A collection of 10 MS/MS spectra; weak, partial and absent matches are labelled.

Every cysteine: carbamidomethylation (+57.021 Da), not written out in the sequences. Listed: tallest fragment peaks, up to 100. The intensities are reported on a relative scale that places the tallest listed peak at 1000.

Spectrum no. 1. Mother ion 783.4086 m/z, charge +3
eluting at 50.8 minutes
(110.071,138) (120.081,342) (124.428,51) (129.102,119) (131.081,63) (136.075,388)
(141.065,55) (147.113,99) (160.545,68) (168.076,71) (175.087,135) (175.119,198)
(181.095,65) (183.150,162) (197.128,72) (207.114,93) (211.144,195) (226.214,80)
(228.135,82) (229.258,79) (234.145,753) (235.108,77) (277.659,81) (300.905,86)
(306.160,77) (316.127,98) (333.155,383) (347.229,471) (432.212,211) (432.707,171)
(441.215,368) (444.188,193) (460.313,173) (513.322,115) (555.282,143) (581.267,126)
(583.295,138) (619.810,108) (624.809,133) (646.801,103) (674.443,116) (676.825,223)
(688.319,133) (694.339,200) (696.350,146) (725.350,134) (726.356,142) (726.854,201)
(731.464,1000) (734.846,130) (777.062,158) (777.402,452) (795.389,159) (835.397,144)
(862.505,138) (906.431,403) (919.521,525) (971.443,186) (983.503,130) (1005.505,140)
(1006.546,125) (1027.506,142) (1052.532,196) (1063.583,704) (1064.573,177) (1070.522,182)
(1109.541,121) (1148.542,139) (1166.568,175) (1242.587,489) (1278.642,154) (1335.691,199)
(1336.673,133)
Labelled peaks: 110.071 imm(H), 120.081 imm(F), 129.102 y1-H2O, 147.113 y1, 168.076 b2-H2O, 228.135 internal LGG, 234.145 y2, 316.127 b3-NH3, 333.155 b3, 347.229 y3, 441.215 b8-H2O²⁺, 444.188 b4-NH3, 460.313 y4, 583.295 b12-H2O²⁺, 674.443 y6, 731.464 y7, 734.846 b16-NH3²⁺, 777.062 p-H2O³⁺, 777.402 p-NH3³⁺, 862.505 y8, 919.521 y9, 1063.583 y11, 1109.541 b11-NH3, 1166.568 b12-NH3, 1335.691 y15
Assignment: QGFQLTHSLGGGTGSGMGTLLISK picked at isotope +1 (prob. 90%)
Mods: none

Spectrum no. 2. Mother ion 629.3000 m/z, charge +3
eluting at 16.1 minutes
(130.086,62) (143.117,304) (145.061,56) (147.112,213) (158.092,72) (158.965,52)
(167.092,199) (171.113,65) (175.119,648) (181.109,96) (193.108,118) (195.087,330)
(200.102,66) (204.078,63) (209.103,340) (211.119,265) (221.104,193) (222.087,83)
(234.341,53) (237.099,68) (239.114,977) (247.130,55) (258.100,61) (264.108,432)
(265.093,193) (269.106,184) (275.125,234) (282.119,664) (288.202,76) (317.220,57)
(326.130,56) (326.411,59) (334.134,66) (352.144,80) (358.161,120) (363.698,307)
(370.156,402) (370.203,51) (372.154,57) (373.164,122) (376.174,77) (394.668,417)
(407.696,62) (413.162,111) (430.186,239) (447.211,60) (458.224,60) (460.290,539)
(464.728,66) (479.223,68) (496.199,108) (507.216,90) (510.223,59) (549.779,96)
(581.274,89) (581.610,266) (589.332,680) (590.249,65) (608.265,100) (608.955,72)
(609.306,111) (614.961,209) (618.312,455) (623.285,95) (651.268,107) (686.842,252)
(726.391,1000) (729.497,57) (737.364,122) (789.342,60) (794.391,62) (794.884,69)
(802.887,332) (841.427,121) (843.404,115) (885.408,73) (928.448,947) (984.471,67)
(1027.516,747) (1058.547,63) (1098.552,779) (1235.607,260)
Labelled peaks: 143.117 internal AV-CO, 145.061 b1, 158.092 y1-NH3, 171.113 internal AV, 175.119 y1, 181.109 internal HA-CO, 209.103 internal HA, 211.119 internal TH-CO, 221.104 internal TH-H2O, 239.114 internal TH, 247.130 internal HH-CO, 264.108 b2-H2O, 269.106 internal HM, 275.125 internal HH, 282.119 b2, 288.202 y2, 352.144 internal HMT-H2O, 358.161 internal THH-H2O, 363.698 y6²⁺, 370.156 internal HMT, 376.174 internal THH, 394.668 b6²⁺, 413.162 b3, 430.186 b7²⁺, 447.211 internal THHA, 460.290 y4, 464.728 y8²⁺, 496.199 b4-H2O, 507.216 internal HMTH, 549.779 y10²⁺, 589.332 y5, 609.306 y11-H2O²⁺, 618.312 y11²⁺, 623.285 p-H2O³⁺, 651.268 b5, 686.842 y12²⁺, 726.391 y6, 737.364 y13²⁺, 802.887 y14²⁺, 841.427 y7, 928.448 y8, 1027.516 y9, 1098.552 y10, 1235.607 y11
Assignment: (+43.01)-THMTHHAVSDHEATLR (prob. 90%)
Mods: carbamylation on the N-terminus

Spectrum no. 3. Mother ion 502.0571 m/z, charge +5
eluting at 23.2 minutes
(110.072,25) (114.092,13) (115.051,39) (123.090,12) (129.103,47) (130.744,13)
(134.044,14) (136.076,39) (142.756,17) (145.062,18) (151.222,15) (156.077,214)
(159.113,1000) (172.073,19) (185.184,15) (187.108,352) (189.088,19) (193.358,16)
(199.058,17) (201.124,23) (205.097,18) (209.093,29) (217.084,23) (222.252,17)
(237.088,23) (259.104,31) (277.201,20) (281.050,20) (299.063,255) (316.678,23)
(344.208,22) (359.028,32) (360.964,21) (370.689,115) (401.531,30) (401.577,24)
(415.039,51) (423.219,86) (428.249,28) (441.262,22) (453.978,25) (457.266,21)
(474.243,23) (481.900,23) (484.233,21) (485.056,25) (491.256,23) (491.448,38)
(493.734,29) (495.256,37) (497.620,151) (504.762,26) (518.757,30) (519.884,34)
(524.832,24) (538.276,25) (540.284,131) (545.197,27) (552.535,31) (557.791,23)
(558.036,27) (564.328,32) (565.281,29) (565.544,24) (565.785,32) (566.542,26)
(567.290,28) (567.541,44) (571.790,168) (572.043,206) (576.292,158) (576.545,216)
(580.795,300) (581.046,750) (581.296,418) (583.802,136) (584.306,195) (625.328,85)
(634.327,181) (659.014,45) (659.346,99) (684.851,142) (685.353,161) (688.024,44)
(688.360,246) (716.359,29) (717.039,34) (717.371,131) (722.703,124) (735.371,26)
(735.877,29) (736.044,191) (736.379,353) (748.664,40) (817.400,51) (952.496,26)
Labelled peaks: 110.072 imm(H), 136.076 imm(Y), 156.077 y1, 159.113 a2, 172.073 internal GGG, 187.108 b2, 259.104 internal GGGS, 423.219 y11³⁺, 540.284 y9²⁺, 583.802 y10²⁺, 584.306 y10²⁺ 13C, 625.328 y16³⁺, 634.327 y11²⁺, 659.014 y17³⁺, 659.346 y17³⁺ 13C, 684.851 y12²⁺, 685.353 y12²⁺ 13C, 688.024 y18³⁺, 717.039 y19³⁺, 735.371 y13²⁺, 735.877 y13²⁺ 13C, 736.044 y20³⁺, 736.379 y20³⁺ 13C
Assignment: SVGGGSSTIKYTTTSSSSRKSYKH (prob. 99%)
Mods: none

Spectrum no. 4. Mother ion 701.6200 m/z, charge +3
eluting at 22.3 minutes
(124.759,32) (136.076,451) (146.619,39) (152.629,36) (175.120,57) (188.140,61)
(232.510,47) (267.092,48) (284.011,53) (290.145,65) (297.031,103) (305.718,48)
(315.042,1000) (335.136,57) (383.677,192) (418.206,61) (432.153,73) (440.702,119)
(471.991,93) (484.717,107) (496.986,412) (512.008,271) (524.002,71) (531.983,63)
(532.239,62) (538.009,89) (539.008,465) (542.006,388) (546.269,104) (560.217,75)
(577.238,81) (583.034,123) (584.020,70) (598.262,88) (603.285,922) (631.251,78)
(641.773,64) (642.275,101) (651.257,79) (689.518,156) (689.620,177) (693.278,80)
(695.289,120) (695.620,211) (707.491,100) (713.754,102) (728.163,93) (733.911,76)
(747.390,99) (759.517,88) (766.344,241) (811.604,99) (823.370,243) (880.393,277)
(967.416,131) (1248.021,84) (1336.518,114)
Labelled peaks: 136.076 imm(Y), 175.120 y1, 290.145 y2, 335.136 b4, 383.677 y6²⁺, 418.206 y3, 432.153 b5-NH3, 440.702 y8²⁺, 532.239 y11-H2O²⁺, 546.269 y4, 560.217 b6-NH3, 577.238 b6, 598.262 y13²⁺, 603.285 y5, 641.773 y14²⁺, 695.620 p-H2O³⁺, 766.344 y6, 823.370 y7, 880.393 y8, 967.416 y9
Assignment: GGYGNQDQ(+0.98)SGGGGSGGYGQQDR (prob. 75%) / GGYGNQDQSGGGGSGGYGQQDR picked at isotope +1 (prob. 10%) / GGYGN(+0.98)QDQSGGGGSGGYGQQDR (prob. 5%)
Protein's organism: Homo sapiens

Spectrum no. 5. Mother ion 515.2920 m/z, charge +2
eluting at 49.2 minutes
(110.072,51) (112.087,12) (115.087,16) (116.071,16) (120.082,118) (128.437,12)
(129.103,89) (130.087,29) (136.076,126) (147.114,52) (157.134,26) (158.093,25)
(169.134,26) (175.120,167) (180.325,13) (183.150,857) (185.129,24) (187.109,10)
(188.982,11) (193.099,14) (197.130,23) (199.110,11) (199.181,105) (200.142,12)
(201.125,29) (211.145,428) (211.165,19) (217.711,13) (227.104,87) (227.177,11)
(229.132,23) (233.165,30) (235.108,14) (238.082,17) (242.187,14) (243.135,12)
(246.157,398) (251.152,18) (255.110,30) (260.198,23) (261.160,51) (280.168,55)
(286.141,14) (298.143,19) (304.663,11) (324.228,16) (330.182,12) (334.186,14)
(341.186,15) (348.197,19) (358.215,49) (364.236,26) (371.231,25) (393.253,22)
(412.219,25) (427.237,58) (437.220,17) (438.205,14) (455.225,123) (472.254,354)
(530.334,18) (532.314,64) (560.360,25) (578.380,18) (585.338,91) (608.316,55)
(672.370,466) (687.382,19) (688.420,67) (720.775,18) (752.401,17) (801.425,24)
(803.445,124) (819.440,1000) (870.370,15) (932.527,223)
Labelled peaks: 112.087 imm(R-NH3), 120.082 imm(F), 158.093 y1-NH3, 175.120 y1, 183.150 a2, 199.110 internal PE-CO, 201.125 internal SL, 211.145 b2, 227.104 internal PE, 229.132 y2-NH3, 233.165 internal LF-CO, 235.108 internal FS, 246.157 y2, 261.160 internal LF, 298.143 internal PEA, 358.215 b3, 427.237 b4-H2O, 455.225 y4-NH3, 472.254 y4, 585.338 y5, 672.370 y6, 801.425 y7-H2O, 819.440 y7, 932.527 y8
Assignment: PLFSLPEAR (prob. 99%)
Mods: none
Protein's organism: Homo sapiens

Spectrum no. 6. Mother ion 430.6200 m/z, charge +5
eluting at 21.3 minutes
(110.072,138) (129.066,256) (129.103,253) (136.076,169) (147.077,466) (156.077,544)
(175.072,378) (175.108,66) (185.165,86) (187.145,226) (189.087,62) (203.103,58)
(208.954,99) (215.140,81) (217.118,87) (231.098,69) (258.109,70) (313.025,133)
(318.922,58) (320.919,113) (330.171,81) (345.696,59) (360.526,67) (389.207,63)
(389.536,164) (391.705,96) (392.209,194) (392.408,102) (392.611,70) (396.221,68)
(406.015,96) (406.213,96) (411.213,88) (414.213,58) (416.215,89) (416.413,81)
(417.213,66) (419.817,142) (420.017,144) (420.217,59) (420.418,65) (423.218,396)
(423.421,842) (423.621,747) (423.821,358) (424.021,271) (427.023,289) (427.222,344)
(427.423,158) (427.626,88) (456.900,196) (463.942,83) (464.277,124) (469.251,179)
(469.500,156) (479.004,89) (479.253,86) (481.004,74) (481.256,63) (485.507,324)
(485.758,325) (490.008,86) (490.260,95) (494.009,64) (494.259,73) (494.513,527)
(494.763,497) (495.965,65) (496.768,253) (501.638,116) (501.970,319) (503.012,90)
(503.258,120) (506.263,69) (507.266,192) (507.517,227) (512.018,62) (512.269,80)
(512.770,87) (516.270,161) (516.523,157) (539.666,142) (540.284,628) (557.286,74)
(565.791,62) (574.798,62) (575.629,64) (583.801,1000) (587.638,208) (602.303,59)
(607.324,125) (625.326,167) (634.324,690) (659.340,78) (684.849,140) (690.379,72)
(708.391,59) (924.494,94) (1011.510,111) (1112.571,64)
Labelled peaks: 110.072 imm(H), 136.076 imm(Y), 147.077 a2, 156.077 y1, 175.072 b2, 258.109 b3-H2O, 360.526 y9³⁺, 389.207 b4, 389.536 y10³⁺, 423.218 y11³⁺, 427.023 p-H2O⁵⁺, 427.222 p-NH3⁵⁺, 427.423 p-NH3⁵⁺ 13C, 427.626 p-NH3⁵⁺ 13C2, 456.900 y12³⁺, 494.259 internal KYTT, 496.768 y8²⁺, 540.284 y9²⁺, 574.798 y10-H2O²⁺, 583.801 y10²⁺, 587.638 y15³⁺, 625.326 y16³⁺, 634.324 y11²⁺, 684.849 y12²⁺
Assignment: SSTIKYTTTSSSSRKSYKH (prob. 90%)
Mods: none

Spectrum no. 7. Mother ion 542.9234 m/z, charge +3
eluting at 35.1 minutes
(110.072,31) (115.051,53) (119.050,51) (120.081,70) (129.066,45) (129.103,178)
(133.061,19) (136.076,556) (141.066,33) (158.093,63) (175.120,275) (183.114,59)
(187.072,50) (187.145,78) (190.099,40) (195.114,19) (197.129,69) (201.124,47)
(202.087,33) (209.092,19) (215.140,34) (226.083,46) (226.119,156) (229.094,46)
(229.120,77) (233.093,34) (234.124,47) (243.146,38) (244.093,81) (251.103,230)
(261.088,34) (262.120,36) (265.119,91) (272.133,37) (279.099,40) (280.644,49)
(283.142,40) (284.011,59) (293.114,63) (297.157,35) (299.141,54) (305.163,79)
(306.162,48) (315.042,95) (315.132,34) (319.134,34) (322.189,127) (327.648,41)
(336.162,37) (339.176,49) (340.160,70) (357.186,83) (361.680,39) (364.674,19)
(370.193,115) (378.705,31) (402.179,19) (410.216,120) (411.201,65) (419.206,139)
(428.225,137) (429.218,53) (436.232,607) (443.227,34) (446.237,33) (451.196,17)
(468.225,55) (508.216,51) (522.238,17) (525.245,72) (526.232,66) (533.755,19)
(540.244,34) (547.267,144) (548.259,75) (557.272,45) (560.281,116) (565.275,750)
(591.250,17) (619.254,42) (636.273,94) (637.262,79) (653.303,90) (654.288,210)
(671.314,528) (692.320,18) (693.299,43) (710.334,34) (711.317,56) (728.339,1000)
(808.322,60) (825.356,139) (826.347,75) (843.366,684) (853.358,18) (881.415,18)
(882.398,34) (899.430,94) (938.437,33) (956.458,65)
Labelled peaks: 115.051 b2, 120.081 imm(F), 136.076 imm(Y), 158.093 y1-NH3, 175.120 y1, 187.072 internal AD, 201.124 internal LD-CO, 229.094 b3, 229.120 internal LD, 234.124 internal NF-CO, 243.146 internal NK, 244.093 internal DQ, 251.103 internal DY-CO, 262.120 internal NF, 265.119 internal YE-CO, 272.133 b6²⁺, 279.099 internal DY, 283.142 y4²⁺, 293.114 internal YE, 305.163 y2-NH3, 315.132 internal ADQ, 322.189 y2, 327.648 b7-NH3²⁺, 336.162 b7²⁺, 339.176 b4-H2O, 340.160 b4-NH3, 357.186 b4, 364.674 y5²⁺, 410.216 b5-H2O, 411.201 b5-NH3, 419.206 y3-NH3, 428.225 b5, 436.232 y3, 443.227 internal KADQ, 525.245 b6-H2O, 526.232 b6-NH3, 533.755 y8-H2O²⁺, 547.267 y4-H2O, 565.275 y4, 653.303 b7-H2O, 654.288 b7-NH3, 671.314 b7, 710.334 y5-H2O, 711.317 y5-NH3, 728.339 y5, 825.356 y6-H2O, 826.347 y6-NH3, 843.366 y6, 881.415 b9-H2O, 882.398 b9-NH3, 899.430 b9, 938.437 y7-H2O, 956.458 y7
Assignment: GGNKADQLDYENFR (prob. 99%)
Mods: none
Protein's organism: Homo sapiens

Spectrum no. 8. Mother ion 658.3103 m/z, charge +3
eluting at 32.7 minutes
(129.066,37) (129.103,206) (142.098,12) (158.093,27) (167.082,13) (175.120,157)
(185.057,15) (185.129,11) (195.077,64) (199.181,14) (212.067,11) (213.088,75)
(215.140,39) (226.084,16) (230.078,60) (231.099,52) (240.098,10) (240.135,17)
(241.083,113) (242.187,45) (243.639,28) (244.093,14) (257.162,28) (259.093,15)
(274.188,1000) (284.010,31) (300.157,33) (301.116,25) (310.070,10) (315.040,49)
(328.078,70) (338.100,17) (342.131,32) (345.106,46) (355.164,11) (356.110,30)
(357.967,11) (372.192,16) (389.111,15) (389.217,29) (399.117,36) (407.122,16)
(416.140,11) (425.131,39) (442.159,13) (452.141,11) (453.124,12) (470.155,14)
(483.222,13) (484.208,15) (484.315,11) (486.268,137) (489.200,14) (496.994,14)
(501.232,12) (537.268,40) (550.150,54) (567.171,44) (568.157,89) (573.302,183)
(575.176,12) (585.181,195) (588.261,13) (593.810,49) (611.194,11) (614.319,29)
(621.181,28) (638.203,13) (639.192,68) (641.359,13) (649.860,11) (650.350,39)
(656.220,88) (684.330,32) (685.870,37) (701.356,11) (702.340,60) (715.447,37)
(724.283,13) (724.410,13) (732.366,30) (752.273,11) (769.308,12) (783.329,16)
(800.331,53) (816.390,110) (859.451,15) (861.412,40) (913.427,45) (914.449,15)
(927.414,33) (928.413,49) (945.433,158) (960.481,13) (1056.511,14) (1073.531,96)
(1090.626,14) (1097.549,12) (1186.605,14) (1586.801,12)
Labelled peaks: 158.093 y1-NH3, 175.120 y1, 185.129 internal AL, 213.088 internal PD, 226.084 internal EN-H2O, 230.078 internal DN, 231.099 a2, 241.083 b2-H2O, 242.187 internal LK, 243.639 y4²⁺, 244.093 internal EN, 257.162 y2-NH3, 259.093 b2, 274.188 y2, 300.157 internal DAL, 301.116 internal NDA, 345.106 internal DND, 356.110 b3-H2O, 372.192 y3-NH3, 389.217 y3, 416.140 internal DNDA, 470.155 b4-H2O, 484.315 internal LLKE, 486.268 y4, 501.232 internal KENE, 537.268 y9²⁺, 573.302 y5, 585.181 b5-H2O, 593.810 y10²⁺, 650.350 y11²⁺, 656.220 b6-H2O, 684.330 y6-H2O, 685.870 y12²⁺, 702.340 y6, 769.308 b7-H2O, 816.390 y7, 913.427 y16-H2O²⁺, 927.414 y8-H2O, 928.413 y8-NH3, 945.433 y8, 1056.511 y9-NH3, 1073.531 y9, 1186.605 y10
Assignment: EEDNDALLKENESPDVR (prob. 99%)
Mods: none
Protein's organism: Homo sapiens

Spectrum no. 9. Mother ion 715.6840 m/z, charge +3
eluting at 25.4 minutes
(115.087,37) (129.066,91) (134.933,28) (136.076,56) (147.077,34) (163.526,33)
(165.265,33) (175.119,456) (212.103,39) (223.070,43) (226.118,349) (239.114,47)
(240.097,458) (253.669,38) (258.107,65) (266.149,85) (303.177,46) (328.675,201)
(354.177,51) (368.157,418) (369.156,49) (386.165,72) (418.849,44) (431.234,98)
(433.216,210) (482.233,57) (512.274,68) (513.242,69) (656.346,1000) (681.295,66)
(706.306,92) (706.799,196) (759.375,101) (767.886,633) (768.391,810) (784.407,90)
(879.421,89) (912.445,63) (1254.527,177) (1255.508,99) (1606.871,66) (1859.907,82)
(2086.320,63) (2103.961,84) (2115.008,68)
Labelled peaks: 175.119 y1, 226.118 internal QP, 240.097 b2-H2O, 258.107 b2, 266.149 internal PPA, 303.177 y2, 328.675 y5²⁺, 354.177 internal QQP, 368.157 b3-H2O, 386.165 b3, 431.234 y3, 482.233 internal QQPQ, 513.242 internal QQQQ, 656.346 y5, 759.375 y13-NH3²⁺, 767.886 y13²⁺, 768.391 y13²⁺ 13C, 784.407 y6
Assignment: EQQPQPPATQQQQPQQQR (prob. 90%)
Mods: none
Protein's organism: Homo sapiens

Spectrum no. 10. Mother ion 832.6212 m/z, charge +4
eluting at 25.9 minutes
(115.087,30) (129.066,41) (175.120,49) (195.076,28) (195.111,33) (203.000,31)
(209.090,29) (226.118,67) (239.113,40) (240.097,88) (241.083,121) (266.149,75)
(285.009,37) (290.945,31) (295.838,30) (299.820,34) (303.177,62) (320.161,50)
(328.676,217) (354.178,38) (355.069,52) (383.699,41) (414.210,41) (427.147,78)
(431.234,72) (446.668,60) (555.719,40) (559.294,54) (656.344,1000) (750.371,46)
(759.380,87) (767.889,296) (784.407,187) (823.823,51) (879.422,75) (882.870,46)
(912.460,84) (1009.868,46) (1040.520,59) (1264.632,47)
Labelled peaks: 129.066 internal GA, 175.120 y1, 195.111 internal PP, 226.118 internal QP, 241.083 b2-H2O, 266.149 internal PPA, 303.177 y2, 320.161 y5-NH3²⁺, 328.676 y5²⁺, 354.178 internal QQP, 414.210 y3-NH3, 427.147 b4-H2O, 431.234 y3, 559.294 y4, 656.344 y5, 759.380 y13-NH3²⁺, 767.889 y13²⁺, 784.407 y6, 823.823 b16-H2O²⁺, 912.460 y7, 1040.520 y8
Assignment: EEEGAGDENGHGEQQPQPPATQQQQPQQQR picked at isotope +1 (prob. 90%)
Mods: none
Protein's organism: Homo sapiens

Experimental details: The sample material stems from Homo sapiens. Dissociation method: HCD.